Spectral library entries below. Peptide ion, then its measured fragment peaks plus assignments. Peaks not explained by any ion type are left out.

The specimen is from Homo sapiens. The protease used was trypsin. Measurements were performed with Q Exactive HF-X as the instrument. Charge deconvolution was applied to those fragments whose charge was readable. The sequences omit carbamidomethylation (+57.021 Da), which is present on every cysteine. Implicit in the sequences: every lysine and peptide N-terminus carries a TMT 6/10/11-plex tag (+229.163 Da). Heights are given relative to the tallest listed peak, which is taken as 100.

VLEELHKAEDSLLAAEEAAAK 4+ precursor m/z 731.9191
```
1709.947=100 (b11)
1823.031=81 (b12)
1936.115=67 (b13)
1805.020=64 (b12-H2O)
1622.915=57 (b10)
1795.036=56 (a12)
447.313=56 (y2)
1691.936=48 (b11-H2O)
2007.152=48 (b14)
518.350=46 (y3)
376.276=42 (y1)
589.387=31 (y4)
230.170=24 (tag ion)
1307.808=21 (b7)
1507.888=16 (b9)
718.429=14 (y5)
2078.189=13 (b15)
1378.846=12 (b8)
1681.952=11 (a11)
700.410=11 (b4)
1908.120=10 (a13)
110.071=9 (imm(H))
201.087=9 (AE internal)
2207.231=7 (b16)
```
Chance of being right: 0.99

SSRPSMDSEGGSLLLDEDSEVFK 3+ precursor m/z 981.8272
```
1407.637=100 (b12)
1520.721=90 (b13)
1633.805=63 (b14)
990.487=61 (b7)
523.344=55 (y2)
1861.915=49 (b16)
1492.726=48 (a13)
1197.584=33 (y8)
838.488=32 (y5)
2943.468=31 (precursor)
1379.641=30 (a12)
376.275=30 (y1)
622.413=30 (y3)
1389.625=26 (b12-H2O)
1502.711=24 (b13-H2O)
230.170=23 (tag ion)
1310.666=21 (y9)
2105.985=21 (b18)
1320.604=19 (b11)
1206.562=18 (b9)
953.514=18 (y6)
1082.558=18 (y7)
1605.809=16 (a14)
1746.889=15 (b15)
2322.061=12 (b20)
751.455=11 (y4)
1178.569=9 (a9)
1423.751=7 (y10)
1990.959=7 (b17)
1263.582=7 (b10)
560.336=6 (b3)
2193.018=5 (b19)
1064.546=5 (y7-H2O)
2294.065=4 (a20)
```
Chance of being right: 0.99

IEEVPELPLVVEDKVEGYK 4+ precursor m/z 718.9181
```
700.408=100 (b4)
926.503=89 (b6)
376.276=86 (y1)
1834.074=82 (y12)
230.170=79 (tag ion)
1524.869=78 (y9)
1623.938=62 (y10)
601.340=59 (b3)
1039.587=41 (b7)
211.144=41 (LP internal)
1425.799=41 (y8)
1181.731=40 (y6)
183.149=34 (LP-CO internal)
227.103=29 (PE internal)
136.076=23 (imm(Y))
596.361=22 (y3)
1296.757=21 (y7)
1737.023=19 (y11)
310.213=19 (PLV internal)
725.403=17 (y4)
824.476=13 (y5)
343.254=13 (b1)
672.413=12 (a4)
102.055=11 (imm(E))
472.297=10 (b2)
```
Chance of being right: 0.99

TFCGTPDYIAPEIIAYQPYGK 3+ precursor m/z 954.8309
```
693.413=100 (y4)
227.103=45 (PE internal)
1171.530=45 (b8)
1355.650=43 (b10)
796.386=37 (b5)
1008.466=36 (b7)
1284.612=32 (b9)
340.187=31 (PEI internal)
230.170=26 (tag ion)
136.076=25 (imm(Y))
433.297=21 (y2)
376.275=15 (y1)
984.536=13 (y6)
804.445=12 (y5-NH3)
1055.572=11 (y7)
213.087=11 (PD internal)
596.361=11 (y3)
199.108=10 (TP internal)
298.140=10 (APE internal)
821.473=8 (y5)
453.271=6 (PEII internal)
768.391=6 (a5)
376.150=6 (PDY internal)
411.224=5 (IAPE internal)
1168.652=5 (y8)
524.307=5 (PEIIA internal)
120.081=5 (imm(F))
1143.531=5 (a8)
169.097=4 (AP internal)
1581.741=4 (b12)
695.339=4 (b4)
```
Chance of being right: 0.99